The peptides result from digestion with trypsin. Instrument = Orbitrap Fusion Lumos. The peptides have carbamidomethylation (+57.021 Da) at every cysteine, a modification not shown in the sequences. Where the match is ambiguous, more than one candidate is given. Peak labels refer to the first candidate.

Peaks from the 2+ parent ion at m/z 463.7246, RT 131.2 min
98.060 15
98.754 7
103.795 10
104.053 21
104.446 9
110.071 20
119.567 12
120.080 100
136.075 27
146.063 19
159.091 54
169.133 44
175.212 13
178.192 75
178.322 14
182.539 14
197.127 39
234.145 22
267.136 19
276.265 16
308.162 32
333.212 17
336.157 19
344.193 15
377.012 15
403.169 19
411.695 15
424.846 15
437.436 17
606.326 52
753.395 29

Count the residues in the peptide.
Number of residues: 7.

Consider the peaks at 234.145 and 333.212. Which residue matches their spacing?
Taking the difference yields 99.067, in agreement with valine (V), residue mass 99.068.

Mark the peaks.
y2 (234.145); y3 (333.212); y5 (606.326); y6 (753.395); a1 (146.063); imm. M (104.053); imm. F (120.080); imm. W (159.091)

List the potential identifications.
1. (+42.01)-MFSWVSK | 98%